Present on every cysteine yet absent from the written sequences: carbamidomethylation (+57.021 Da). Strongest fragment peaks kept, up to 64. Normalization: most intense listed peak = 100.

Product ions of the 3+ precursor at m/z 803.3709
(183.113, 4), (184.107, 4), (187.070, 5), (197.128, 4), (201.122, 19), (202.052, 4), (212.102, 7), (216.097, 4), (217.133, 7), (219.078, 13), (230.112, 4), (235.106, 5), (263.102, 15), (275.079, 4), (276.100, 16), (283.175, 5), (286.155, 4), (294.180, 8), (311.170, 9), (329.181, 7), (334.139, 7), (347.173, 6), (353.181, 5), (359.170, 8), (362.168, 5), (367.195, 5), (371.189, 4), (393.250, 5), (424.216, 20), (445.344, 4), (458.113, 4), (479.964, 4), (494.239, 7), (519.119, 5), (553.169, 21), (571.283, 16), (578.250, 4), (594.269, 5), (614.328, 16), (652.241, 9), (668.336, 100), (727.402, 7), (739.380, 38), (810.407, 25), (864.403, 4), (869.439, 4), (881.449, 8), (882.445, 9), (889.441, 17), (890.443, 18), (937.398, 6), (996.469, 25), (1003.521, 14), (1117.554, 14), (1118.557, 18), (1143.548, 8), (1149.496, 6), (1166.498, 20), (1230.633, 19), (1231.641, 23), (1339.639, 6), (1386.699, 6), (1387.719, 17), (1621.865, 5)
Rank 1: AGTVWVNCYDVFDAAAPFGGYK
Estimated confidence: very high, 99%
Runners-up: none found
Mods: only the fixed ones
Molecular formula: C112H154N26O32S
Calculated mass: 2407.0943 Da
Precursor error: -1.4 ppm
Share of listed intensity explained: 58%
Cleavages seen: 13 of 21
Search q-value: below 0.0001
Taxon: Mytilus edulis
Residues whose order the peaks leave open: A1-T3, W5-V6, N7-D10, G20-K22
Identified fragments:
ion	m/z
y3 +GYK	367.195
y4 +G	424.216
y5 +F	571.283
y6 +P	668.336
y7 +A	739.380
y8 +A	810.407
y9 +A	881.449
y10 +D	996.469
y11 +F	1143.548
b3 +AGT	230.112
b4 +V	329.181
b6 +WV	614.328
b10	1166.498
y9-NH3	864.403
y13-H2O	1339.639
b3-H2O	212.102
b4-H2O	311.170
internal TV-H2O	183.113
internal DA	187.070
internal TV	201.122
internal FD-CO	235.106
internal FD	263.102
internal NC	275.079
internal VW	286.155
internal FDA	334.139
internal PFGG	359.170
internal DVF	362.168
internal NCYD	553.169
y9 iso1	882.445

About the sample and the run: This sample is of Mytilus edulis origin. The digest was prepared with trypsin. Measurements were performed with Q Exactive as the instrument.